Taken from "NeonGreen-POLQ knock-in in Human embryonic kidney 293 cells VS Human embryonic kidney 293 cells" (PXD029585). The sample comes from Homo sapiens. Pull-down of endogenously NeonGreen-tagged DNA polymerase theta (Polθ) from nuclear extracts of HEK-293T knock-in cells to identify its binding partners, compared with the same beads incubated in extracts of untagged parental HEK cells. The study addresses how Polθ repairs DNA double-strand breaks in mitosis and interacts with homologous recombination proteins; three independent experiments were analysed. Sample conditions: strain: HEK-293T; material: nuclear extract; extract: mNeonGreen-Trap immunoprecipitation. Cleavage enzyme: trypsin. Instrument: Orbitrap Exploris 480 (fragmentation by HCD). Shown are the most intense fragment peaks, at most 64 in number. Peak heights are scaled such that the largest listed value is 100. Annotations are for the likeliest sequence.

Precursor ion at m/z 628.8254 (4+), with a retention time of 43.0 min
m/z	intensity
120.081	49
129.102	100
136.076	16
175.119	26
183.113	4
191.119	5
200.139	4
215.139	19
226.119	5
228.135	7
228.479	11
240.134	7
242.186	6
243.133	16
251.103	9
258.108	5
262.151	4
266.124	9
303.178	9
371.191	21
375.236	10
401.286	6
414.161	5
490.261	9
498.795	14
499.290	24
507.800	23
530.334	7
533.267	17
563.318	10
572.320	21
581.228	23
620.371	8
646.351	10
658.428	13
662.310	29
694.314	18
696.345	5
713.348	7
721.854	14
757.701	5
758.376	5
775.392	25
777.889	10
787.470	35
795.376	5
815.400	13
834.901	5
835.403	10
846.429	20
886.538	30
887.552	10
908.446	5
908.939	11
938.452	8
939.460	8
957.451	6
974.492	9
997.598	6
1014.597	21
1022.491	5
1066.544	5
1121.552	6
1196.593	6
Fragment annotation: 175.119 -> y1; 262.151 -> y2; 375.236 -> y3; 490.261 -> y4; 662.310 -> y6; 775.392 -> y7; 846.429 -> y8; 974.492 -> y9; 1121.552 -> y10; 721.854 -> y13++; 1022.491 -> y18++; 757.701 -> y20+++; 242.186 -> b2; 713.348 -> b19+++; 758.376 -> y7-NH3; 957.451 -> y9-NH3; 120.081 -> F immonium
Interpretation: IKLNTEENKPSHFQALGDDISR, 99%
Calculated monoisotopic mass: 2511.2718 Da
Precursor error: +0.3 ppm
Intensity explained: 27%
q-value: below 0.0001
From protein: DNA polymerase theta (POLQ, O75417)
Protein's organism: Homo sapiens
Measured neutral mass: 2511.272 Da
Residues whose order the peaks leave open: I1-K2, L3-N4, T5-K9, P10-H12, G17-D18
Likely interfering peptide: HQEGEIFDTEKEKYEITEQR, charge 4, m/z 628.05; its peaks: 266.124 -> b2; 303.178 -> y2; 533.267 -> y4; 581.228 -> b5; 646.351 -> y5; 694.314 -> b6; 938.452 -> y7; 1066.544 -> y8